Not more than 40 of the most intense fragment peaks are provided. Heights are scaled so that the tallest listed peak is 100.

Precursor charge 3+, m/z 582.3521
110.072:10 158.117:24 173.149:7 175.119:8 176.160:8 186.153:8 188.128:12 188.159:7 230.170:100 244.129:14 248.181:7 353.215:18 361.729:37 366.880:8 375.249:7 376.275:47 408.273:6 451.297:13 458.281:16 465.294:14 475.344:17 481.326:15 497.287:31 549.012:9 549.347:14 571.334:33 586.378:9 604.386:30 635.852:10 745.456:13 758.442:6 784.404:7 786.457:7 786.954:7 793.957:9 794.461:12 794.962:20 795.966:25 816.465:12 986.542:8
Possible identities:
1) [+229.1629]-K[+100.0160]K[+229.1629]NPDEVK[+229.1629] (90%)
Molecular formula: C69[13C]12H136N15[15N]3O23; Explained intensity: 44%; Backbone bonds with an ion: 6 of 7; Residues the ladder does not order: P4-D5
Peaks accounted for:
110.072 10 unknown
158.117 24 unknown
173.149 7 unknown
175.119 8 unknown
176.160 8 unknown
186.153 8 unknown
188.128 12 unknown
188.159 7 unknown
230.170 100 intact tag
244.129 14 unknown
248.181 7 unknown
353.215 18 unknown
361.729 37 unknown
366.880 8 unknown
375.249 7 unknown
376.275 47 y1
408.273 6 b2++
451.297 13 unknown
458.281 16 b1
465.294 14 b3++
475.344 17 y2
481.326 15 unknown
497.287 31 unknown
549.012 9 unknown
549.347 14 unknown
571.334 33 b5++
586.378 9 y3-H2O
604.386 30 y3
635.852 10 b6++
745.456 13 unknown
758.442 6 unknown
784.404 7 unknown
786.457 7 unknown
786.954 7 unknown
793.957 9 unknown
794.461 12 unknown
794.962 20 unknown
795.966 25 unknown
816.465 12 y5
986.542 8 unknown

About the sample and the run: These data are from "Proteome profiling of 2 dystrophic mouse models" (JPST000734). Species sampled: Mus musculus. Sample details: strain: C57BL/6 background; material: tibialis anterior muscle; health: mixed: healthy and Duchenne muscular dystrophy models; multiplexed genotypes: wild type, mdx, mdx52 (3 mice each); fraction: IEF fraction 57. Proteins were cut into peptides with trypsin. Instrument: Q Exactive (fragmentation by HCD).